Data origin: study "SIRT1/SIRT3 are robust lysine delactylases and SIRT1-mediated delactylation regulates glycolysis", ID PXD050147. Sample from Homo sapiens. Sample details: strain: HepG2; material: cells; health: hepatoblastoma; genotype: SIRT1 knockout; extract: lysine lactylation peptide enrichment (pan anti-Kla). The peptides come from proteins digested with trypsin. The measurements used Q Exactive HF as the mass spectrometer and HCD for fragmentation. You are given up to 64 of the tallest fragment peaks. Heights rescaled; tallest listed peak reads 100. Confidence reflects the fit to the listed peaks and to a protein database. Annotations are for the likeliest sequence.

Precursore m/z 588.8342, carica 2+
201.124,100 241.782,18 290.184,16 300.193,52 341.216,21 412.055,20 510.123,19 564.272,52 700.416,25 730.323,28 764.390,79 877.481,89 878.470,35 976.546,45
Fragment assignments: 564.272 y5, 764.390 y6, 877.481 y7, 976.546 y8, 201.124 b2, 300.193 b3
Likeliest peptide: SLVIK(lac)NSTSR [40%] or something unlisted [60%]